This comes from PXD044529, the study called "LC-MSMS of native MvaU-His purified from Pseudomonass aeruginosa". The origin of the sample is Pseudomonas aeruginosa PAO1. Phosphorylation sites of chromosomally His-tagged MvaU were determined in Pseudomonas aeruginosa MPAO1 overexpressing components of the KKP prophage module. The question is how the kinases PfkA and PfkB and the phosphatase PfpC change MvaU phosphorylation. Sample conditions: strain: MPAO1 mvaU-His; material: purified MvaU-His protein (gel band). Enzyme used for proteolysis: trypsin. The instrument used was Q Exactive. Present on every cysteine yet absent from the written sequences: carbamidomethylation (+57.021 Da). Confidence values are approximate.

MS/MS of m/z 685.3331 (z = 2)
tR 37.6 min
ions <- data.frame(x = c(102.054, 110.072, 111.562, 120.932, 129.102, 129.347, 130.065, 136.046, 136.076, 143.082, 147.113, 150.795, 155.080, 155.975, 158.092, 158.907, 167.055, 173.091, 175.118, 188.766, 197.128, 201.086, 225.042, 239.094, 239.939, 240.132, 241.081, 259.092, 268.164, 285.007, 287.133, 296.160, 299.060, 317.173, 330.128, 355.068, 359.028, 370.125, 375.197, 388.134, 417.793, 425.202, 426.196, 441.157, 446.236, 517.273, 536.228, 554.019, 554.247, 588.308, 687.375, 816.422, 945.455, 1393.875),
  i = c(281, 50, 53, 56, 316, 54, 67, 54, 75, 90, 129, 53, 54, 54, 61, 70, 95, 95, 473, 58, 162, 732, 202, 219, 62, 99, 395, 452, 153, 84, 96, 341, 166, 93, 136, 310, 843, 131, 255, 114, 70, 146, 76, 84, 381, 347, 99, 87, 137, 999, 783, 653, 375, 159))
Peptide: [-17.0265]-QLAEEEVAAAAER
Posterior probability: 99%
Competing matches: none found
Formula: C57H92N16O23; Monoisotopic mass: 1368.6521 Da; Precursor error: -0.3 ppm; Bonds covered: 9 of 12; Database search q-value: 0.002; Taxon: Pseudomonas aeruginosa; Precursor neutral mass: 1368.652 Da; Order not shown by the fragments: Q1-A3, A11-E12
Fragment matches:
102.054	imm(E)
143.082	internal-AA
158.092	y1-NH3+
173.091	internal-AE-CO
175.118	y1+
197.128	a2+
201.086	internal-AE
241.081	internal-EE-H2O
259.092	internal-EE
268.164	a3+
287.133	y2-NH3+
296.160	b3+
330.128	internal-AEE
370.125	internal-EEE-H2O
375.197	y3+
388.134	internal-EEE
425.202	b4+
446.236	y4+
517.273	y5+
536.228	b5-H2O+
554.247	b5+
588.308	y6+
687.375	y7+
816.422	y8+
945.455	y9+